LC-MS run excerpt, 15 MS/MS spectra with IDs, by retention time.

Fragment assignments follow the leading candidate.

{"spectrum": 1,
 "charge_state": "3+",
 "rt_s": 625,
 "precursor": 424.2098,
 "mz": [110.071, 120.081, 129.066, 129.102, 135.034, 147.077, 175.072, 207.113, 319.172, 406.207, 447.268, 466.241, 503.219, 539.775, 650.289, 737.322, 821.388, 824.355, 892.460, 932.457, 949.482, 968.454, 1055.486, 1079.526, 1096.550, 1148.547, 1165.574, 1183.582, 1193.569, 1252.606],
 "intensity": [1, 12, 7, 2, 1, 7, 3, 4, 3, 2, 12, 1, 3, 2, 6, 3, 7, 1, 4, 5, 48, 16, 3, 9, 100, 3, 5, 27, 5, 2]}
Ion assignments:
447.268  y4
892.460  y8
949.482  y9
1096.550  y10
1183.582  y11
175.072  b2
824.355  b8
129.102  y1-H2O
932.457  y9-NH3
466.241  y9-H2O++
1079.526  y10-NH3
539.775  y10-H2O++
1165.574  y11-H2O
147.077  a2
120.081  immonium F
Shortlist:
- SSFGSRSDSRGK (very likely)
Protein match: ATP-dependent RNA helicase DDX3X (DDX3X, O00571) | Observed mass: 1269.608 Da | Stretches of unproven order: S5-D8, S9-K12

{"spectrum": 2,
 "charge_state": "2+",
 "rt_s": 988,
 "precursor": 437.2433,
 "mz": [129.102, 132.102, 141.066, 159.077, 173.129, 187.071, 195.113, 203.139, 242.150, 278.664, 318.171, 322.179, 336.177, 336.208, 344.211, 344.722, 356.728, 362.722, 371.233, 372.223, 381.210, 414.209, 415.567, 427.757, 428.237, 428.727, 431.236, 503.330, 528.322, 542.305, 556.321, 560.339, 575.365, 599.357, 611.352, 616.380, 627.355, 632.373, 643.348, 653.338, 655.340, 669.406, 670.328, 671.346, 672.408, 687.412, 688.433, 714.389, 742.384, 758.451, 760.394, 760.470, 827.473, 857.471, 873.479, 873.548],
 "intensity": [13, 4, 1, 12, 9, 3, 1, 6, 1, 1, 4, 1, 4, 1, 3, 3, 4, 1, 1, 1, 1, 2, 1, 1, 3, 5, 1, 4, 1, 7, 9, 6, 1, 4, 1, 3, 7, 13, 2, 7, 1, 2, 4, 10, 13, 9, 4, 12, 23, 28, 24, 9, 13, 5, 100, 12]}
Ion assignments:
132.102  y1
203.139  y2
616.380  y5
687.412  y6
344.211  y6++
758.451  y7
187.071  b2
414.209  b4
542.305  b5
671.346  b6
336.177  b6++
742.384  b7
599.357  y5-NH3
669.406  y6-H2O
653.338  b6-H2O
159.077  a2
643.348  a6
714.389  a7
428.237  precursor-H2O++
428.727  precursor-NH3++
873.479  precursor
Shortlist:
- DAARKEAL (near certain)
Protein match: U6 snRNA-associated Sm-like protein LSm2 (LSM2, Q9Y333) | Observed mass: 872.472 Da | Stretches of unproven order: none

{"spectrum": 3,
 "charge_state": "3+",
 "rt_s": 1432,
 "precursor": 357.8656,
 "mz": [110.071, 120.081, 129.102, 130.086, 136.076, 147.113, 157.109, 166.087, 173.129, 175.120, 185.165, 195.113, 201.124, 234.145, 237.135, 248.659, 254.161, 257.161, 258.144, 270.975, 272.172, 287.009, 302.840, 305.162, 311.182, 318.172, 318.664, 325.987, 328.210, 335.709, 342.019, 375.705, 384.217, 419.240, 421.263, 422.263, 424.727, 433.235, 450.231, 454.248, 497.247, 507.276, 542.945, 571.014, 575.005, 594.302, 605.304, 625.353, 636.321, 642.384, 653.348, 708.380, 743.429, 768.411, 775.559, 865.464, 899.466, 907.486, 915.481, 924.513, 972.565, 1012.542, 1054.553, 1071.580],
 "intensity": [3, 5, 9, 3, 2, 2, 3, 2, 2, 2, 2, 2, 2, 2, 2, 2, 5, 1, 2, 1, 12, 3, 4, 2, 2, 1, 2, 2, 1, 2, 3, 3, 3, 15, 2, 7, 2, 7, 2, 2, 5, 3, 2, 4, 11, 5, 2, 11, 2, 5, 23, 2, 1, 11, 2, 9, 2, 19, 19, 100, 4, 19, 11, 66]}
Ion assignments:
166.087  y1
419.240  y3
605.304  y5
915.481  y8
254.161  b2
311.182  b3
234.145  b4++
653.348  b6
375.705  b7++
305.162  y2-NH3
237.135  b2-NH3
507.276  b5-NH3
636.321  b6-NH3
318.172  b6-H2O++
318.664  b6-NH3++
625.353  a6
1071.580  precursor
120.081  immonium F
Shortlist:
- RPGRGEPRF (near certain)
Observed mass: 1070.575 Da | Stretches of unproven order: G5-E6

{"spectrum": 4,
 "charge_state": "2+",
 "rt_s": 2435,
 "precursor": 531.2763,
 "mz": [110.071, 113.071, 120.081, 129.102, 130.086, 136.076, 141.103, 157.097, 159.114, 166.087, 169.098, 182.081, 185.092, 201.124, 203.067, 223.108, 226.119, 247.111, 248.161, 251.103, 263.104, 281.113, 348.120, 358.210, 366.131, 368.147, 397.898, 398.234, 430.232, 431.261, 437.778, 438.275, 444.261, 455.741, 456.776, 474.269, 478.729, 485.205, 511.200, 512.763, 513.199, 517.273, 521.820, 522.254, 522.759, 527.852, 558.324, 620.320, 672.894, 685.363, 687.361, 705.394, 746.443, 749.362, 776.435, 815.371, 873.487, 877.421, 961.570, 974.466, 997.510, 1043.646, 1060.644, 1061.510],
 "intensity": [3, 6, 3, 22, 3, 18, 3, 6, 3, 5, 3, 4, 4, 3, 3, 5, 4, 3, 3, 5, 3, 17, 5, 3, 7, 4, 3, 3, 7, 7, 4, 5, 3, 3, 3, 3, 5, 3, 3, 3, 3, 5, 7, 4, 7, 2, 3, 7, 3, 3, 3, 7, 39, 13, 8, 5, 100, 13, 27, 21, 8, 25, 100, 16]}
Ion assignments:
430.232  y4
558.324  y5
705.394  y6
776.435  y7
873.487  y8
129.102  y1-H2O
130.086  y1-NH3
522.759  precursor-NH3++
444.261  internal PAFK
120.081  immonium F
Shortlist:
- GMPAFKPGEK (near certain)
Protein match: Anamorsin (CIAPIN1, Q6FI81) | Observed mass: 1060.538 Da | Stretches of unproven order: G1-M2, P7-K10

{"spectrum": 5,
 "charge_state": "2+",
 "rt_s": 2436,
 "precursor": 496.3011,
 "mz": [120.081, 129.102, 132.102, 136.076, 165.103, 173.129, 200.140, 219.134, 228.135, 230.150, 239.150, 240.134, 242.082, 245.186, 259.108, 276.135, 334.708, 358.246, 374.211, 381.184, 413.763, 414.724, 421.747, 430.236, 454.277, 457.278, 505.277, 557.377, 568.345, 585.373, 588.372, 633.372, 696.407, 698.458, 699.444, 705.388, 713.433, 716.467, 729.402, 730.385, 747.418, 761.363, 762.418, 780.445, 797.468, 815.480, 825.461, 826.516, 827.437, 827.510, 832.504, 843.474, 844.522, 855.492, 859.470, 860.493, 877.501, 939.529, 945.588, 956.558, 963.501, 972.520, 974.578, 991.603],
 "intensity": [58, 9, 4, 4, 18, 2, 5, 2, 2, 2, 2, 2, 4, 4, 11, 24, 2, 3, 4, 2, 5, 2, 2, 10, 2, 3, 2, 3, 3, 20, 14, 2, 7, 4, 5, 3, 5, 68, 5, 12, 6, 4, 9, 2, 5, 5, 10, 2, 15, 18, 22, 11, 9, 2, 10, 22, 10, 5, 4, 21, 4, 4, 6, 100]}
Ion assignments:
132.102  y1
245.186  y2
588.372  y5
716.467  y6
844.522  y7
276.135  b2
505.277  b4
633.372  b5
747.418  b6
374.211  b6++
860.493  b7
698.458  y6-H2O
699.444  y6-NH3
826.516  y7-H2O
413.763  y7-H2O++
259.108  b2-NH3
729.402  b6-H2O
730.385  b6-NH3
843.474  b7-NH3
421.747  b7-H2O++
832.504  a7
200.140  internal NL-CO
228.135  internal NL
230.150  internal KT
358.246  internal KTK
457.278  internal TKNL
120.081  immonium F
Shortlist:
- FQKTKNLL (near certain)
Protein match: Putative lipid scramblase CLPTM1 (CLPTM1, O96005) | Observed mass: 990.588 Da | Stretches of unproven order: none

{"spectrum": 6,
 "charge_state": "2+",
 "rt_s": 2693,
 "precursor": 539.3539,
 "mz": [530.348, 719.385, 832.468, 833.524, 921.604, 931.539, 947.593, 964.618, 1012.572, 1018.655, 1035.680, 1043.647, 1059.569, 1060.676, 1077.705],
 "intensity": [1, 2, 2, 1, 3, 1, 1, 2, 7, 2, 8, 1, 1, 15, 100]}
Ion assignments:
921.604  y8
833.524  b7
530.348  precursor-H2O++
1077.705  precursor
Shortlist:
- RPRAPVRLL (very likely)
Protein match: Maestro heat-like repeat-containing protein family member 6 (MROH6, A6NGR9) | Observed mass: 1076.693 Da | Stretches of unproven order: P2-R7

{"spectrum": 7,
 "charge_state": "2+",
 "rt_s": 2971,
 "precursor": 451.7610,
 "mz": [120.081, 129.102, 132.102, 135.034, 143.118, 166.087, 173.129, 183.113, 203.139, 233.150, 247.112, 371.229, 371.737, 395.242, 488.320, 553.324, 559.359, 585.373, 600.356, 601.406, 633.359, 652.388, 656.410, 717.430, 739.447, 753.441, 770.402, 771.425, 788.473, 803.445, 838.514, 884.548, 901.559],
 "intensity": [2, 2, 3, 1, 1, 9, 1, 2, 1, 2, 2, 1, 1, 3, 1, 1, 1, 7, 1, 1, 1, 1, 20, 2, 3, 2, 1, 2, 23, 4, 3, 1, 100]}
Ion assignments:
132.102  y1
488.320  y4
585.373  y5
656.410  y6
803.445  y7
247.112  b2
771.425  b7
739.447  y7-CH4SO
183.113  b2-CH4SO
Shortlist:
- VM[+15.9949]APRTVL (near certain)
Protein match: HLA class I histocompatibility antigen, B alpha chain (HLA-B, P01889) | Observed mass: 901.507 Da | Stretches of unproven order: R5-V7

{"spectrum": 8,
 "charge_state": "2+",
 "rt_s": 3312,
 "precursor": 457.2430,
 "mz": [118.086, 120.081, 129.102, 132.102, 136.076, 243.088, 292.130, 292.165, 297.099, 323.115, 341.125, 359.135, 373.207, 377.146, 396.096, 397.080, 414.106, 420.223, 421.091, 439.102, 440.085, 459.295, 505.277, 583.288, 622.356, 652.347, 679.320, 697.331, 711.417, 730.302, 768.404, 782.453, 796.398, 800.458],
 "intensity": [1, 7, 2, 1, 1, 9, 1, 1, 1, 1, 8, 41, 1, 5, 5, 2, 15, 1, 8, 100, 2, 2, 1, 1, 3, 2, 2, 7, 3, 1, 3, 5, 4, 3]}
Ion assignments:
118.086  y1
459.295  y4
622.356  y5
292.130  b3
583.288  b5
697.331  b6
796.398  b7
679.320  b6-H2O
768.404  a7
120.081  immonium F
136.076  immonium Y
Shortlist:
- SGFYKNVV (very likely)
Protein match: Tryptophan--tRNA ligase, cytoplasmic (WARS1, P23381) | Observed mass: 912.471 Da | Stretches of unproven order: S1-F3

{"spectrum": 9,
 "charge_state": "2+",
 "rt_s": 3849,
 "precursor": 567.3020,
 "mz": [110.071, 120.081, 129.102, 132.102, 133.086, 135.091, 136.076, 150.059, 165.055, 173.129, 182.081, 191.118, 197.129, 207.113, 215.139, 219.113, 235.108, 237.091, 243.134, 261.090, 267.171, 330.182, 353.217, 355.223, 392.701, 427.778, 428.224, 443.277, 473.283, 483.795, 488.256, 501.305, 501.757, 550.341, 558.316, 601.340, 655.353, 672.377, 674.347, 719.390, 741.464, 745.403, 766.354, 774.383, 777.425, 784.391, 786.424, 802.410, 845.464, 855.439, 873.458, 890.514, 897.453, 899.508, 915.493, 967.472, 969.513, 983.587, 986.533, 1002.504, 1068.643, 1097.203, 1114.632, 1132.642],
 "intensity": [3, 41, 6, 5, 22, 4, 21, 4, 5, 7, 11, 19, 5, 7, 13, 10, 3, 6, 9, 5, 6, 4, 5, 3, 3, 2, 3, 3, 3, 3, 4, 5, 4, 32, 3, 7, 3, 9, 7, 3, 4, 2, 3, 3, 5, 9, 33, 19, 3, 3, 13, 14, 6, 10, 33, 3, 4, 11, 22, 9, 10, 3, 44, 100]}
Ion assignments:
132.102  y1
674.347  y5
802.410  y6
915.493  y7
986.533  y8
219.113  b2
745.403  b6
873.458  b7
1002.504  b8
501.757  b8++
243.134  y2-H2O
784.391  y6-H2O
392.701  y6-H2O++
969.513  y8-NH3
855.439  b7-H2O
428.224  b7-H2O++
191.118  a2
845.464  a7
120.081  immonium F
Shortlist:
- FALQREQEL (near certain)
Protein match: Regulatory-associated protein of mTOR (RPTOR, Q8N122) | Observed mass: 1132.589 Da | Stretches of unproven order: R5-E6

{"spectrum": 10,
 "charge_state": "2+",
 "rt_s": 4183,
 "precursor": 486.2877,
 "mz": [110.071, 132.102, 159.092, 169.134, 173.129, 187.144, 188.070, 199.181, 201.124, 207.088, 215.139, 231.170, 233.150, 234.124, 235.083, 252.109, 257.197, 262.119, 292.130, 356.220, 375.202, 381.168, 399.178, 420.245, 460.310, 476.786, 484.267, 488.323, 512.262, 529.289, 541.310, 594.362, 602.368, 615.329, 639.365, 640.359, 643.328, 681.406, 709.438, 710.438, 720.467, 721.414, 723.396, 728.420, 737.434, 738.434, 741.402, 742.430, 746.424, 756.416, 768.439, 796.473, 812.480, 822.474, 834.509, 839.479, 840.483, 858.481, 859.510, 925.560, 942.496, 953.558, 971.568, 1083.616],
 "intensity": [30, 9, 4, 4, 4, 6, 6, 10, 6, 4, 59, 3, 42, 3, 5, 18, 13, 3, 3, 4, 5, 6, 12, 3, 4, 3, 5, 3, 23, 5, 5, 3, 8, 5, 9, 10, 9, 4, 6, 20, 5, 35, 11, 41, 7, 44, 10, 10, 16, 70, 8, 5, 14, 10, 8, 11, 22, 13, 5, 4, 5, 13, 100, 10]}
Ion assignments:
132.102  y1
233.150  y2
460.310  y4
720.467  y6
834.509  y7
252.109  b2
399.178  b3
512.262  b4
640.359  b5
215.139  y2-H2O
235.083  b2-NH3
381.168  b3-H2O
721.414  b6-H2O
484.267  a4
971.568  precursor
375.202  internal NFI
488.323  internal FIKV
110.071  immonium H
Shortlist:
- HNFIKVTL (near certain)
Protein match: Mitogen-activated protein kinase kinase kinase kinase 1 (MAP4K1, Q92918) | Observed mass: 970.561 Da | Stretches of unproven order: none

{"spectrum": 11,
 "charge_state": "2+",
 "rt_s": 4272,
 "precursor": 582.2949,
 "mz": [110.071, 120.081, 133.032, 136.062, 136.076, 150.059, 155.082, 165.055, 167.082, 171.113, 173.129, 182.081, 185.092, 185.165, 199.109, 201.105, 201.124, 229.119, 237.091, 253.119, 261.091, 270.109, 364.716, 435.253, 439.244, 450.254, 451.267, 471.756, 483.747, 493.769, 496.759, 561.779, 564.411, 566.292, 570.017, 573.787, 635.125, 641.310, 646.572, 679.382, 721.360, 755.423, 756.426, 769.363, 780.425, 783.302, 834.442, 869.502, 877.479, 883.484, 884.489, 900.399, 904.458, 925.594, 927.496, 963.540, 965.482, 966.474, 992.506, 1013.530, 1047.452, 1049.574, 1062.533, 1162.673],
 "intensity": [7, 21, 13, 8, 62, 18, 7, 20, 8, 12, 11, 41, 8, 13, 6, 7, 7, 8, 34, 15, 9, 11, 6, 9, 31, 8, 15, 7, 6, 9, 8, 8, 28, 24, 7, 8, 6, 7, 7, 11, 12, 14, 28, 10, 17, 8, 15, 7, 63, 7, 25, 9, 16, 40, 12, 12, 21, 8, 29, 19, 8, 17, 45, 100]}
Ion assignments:
150.059  y1
237.091  y2
721.360  y7
834.442  y8
965.482  y9
1062.533  y10
199.109  b2
927.496  b9
171.113  a2
573.787  precursor-NH3++
Shortlist:
- TPMLKEGGISM (near certain)
Protein match: Eukaryotic translation initiation factor 4 gamma 3 (EIF4G3, O43432) | Observed mass: 1162.575 Da | Stretches of unproven order: K5-I9
Further peaks fit a co-eluting peptide: ATDPTIDLRY (2+, m/z 582.80): y1 182.081, y3 451.267, y4 566.292, y5 679.382, y6 780.425, y7 877.479, y8 992.506

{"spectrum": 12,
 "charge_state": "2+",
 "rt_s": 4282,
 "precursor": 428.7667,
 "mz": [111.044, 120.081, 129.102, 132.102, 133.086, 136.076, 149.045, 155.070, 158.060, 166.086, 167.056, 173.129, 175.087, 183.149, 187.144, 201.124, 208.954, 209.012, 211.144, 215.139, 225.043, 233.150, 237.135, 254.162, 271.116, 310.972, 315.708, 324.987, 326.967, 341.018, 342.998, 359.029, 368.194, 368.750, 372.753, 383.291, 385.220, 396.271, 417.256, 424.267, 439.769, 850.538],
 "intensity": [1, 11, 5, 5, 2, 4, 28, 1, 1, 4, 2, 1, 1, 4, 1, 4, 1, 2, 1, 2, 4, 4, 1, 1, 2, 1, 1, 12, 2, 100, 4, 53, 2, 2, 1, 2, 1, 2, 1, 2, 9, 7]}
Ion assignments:
132.102  y1
233.150  y2
254.162  b2
424.267  b4
215.139  y2-H2O
237.135  b2-NH3
396.271  a4
Shortlist:
- RPAVSLTL (very likely)
Protein match: Serine/arginine repetitive matrix protein 2 (SRRM2, Q9UQ35) | Observed mass: 855.519 Da | Stretches of unproven order: R1-P2, A3-V4, S5-L6

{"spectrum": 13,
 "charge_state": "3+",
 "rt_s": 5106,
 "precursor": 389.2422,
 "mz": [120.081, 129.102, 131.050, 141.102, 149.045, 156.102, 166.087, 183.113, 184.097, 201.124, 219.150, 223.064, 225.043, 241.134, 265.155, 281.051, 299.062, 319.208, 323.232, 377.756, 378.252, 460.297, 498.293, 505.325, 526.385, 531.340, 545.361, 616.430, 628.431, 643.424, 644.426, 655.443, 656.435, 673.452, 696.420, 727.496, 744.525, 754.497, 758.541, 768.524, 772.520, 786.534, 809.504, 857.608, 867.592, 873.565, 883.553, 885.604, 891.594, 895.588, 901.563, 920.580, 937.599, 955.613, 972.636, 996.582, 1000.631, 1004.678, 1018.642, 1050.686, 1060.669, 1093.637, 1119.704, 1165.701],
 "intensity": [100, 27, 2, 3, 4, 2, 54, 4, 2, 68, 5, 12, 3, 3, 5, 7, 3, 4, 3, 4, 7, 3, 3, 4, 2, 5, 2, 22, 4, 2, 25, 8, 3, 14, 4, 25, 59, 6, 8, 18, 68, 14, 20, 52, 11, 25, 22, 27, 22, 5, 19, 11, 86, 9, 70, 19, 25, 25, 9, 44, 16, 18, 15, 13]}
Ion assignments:
166.087  y1
265.155  y2
696.420  y5
809.504  y6
937.599  y7
1050.686  y8
754.497  b6
901.563  b7
1000.631  b8
920.580  y7-NH3
883.553  b7-H2O
201.124  a2
873.565  a7
972.636  a8
526.385  internal KLRK
531.340  internal RKFV
120.081  immonium F
Shortlist:
- DLKLRKFVF (near certain)
Protein match: Tribbles homolog 1 (TRIB1, Q96RU8) | Observed mass: 1164.705 Da | Stretches of unproven order: R5-K6

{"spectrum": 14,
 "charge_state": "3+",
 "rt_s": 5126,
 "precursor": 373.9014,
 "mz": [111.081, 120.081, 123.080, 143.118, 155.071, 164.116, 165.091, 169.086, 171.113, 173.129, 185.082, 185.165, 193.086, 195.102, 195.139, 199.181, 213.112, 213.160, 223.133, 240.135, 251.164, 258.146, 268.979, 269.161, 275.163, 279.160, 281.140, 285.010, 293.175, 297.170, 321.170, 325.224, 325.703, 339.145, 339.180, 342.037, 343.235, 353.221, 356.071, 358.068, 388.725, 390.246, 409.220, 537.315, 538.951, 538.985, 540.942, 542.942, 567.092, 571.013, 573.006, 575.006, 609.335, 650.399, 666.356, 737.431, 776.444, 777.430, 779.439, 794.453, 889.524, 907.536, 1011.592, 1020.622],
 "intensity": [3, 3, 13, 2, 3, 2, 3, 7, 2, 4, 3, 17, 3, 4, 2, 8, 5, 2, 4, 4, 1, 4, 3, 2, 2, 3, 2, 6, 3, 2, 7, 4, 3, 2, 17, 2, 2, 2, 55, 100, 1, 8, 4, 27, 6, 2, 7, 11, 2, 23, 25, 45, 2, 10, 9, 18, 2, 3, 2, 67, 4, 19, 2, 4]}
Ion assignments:
390.246  y3
537.315  y4
269.161  y4++
650.399  y5
325.703  y5++
737.431  y6
794.453  y7
907.536  y8
1020.622  y9
213.160  b2
776.444  y7-H2O
777.430  y7-NH3
388.725  y7-H2O++
889.524  y8-H2O
185.165  a2
240.135  internal LGS-H2O
258.146  internal LGS
120.081  immonium F
Shortlist:
- VLLGSLFSRK (near certain)
Protein match: Bcl-2-like protein 1 (BCL2L1, Q07817) | Observed mass: 1118.682 Da | Stretches of unproven order: S8-K10

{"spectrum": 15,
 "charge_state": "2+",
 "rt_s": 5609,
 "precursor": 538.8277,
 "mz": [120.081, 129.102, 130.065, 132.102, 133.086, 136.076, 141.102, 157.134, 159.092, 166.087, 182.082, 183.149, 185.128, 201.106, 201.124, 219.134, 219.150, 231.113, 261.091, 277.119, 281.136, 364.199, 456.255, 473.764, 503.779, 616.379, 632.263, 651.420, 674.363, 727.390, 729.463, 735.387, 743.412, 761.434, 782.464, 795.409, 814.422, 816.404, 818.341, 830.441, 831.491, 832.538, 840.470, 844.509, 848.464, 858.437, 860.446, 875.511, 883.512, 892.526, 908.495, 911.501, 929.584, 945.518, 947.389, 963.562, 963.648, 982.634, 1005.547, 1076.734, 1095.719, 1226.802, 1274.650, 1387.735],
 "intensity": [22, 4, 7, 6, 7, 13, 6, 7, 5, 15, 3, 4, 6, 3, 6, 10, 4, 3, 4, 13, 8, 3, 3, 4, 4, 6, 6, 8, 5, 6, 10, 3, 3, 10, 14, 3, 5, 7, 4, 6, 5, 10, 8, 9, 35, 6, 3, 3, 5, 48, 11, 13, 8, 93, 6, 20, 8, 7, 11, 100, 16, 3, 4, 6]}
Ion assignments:
132.102  y1
616.379  y5
729.463  y6
892.526  y7
963.562  y8
185.128  b2
844.509  b7
157.134  a2
136.076  immonium Y
Shortlist:
- LAYLRLNTL (near certain)
Protein match: Retinoblastoma-associated protein (RB1, P06400) | Observed mass: 1075.641 Da | Stretches of unproven order: R5-N7

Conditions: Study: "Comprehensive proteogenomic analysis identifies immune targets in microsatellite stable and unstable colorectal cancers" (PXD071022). Sample origin: Homo sapiens. Recorded for this sample: material: primary tumor tissue (colon); clinical group: colorectal adenocarcinoma; extract: HLA class I peptides (W6/32 immunoprecipitation). Protease digestion: not performed. Run on Orbitrap Ascend.